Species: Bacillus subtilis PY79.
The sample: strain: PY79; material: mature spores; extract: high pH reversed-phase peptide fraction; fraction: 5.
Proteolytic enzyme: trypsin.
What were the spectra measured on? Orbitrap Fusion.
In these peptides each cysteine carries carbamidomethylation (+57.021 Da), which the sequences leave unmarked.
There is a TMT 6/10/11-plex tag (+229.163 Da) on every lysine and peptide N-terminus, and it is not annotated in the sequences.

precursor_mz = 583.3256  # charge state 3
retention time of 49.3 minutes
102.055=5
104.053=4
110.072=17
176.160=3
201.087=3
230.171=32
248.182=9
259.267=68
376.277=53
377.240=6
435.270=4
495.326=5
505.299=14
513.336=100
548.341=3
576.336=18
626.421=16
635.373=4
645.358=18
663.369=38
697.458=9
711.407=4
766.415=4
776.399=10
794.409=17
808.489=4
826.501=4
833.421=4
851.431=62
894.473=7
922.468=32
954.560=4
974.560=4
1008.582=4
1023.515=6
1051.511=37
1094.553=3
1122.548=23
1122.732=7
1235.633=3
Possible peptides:
1. FQASMGAEAIHK, 0.99
Modified residues: only the fixed ones | Calculated monoisotopic mass: 1746.9493 Da | Intensity explained: 85% | Bonds covered: 11 of 11 | Organism: Bacillus subtilis | Order not fixed by the main ion series: none
What each peak is:
* 376.277 = y_1
* 513.336 = y_2
* 626.421 = y_3
* 697.458 = y_4
* 826.501 = y_5
* 954.560 = y_7
* 377.240 = b_1
* 505.299 = b_2
* 576.336 = b_3
* 663.369 = b_4
* 794.409 = b_5
* 851.431 = b_6
* 922.468 = b_7
* 1051.511 = b_8
* 1122.548 = b_9
* 1235.633 = b_10
* 495.326 = y_2-H2O
* 808.489 = y_5-H2O
* 645.358 = b_4-H2O
* 776.399 = b_5-H2O
* 833.421 = b_6-H2O
* 548.341 = a_3
* 635.373 = a_4
* 766.415 = a_5
* 894.473 = a_7
* 1023.515 = a_8
* 1094.553 = a_9
* 201.087 = AE internal
* 102.055 = Imm-E
* 104.053 = Imm-M
* 110.072 = Imm-H
* 230.171 = intact tag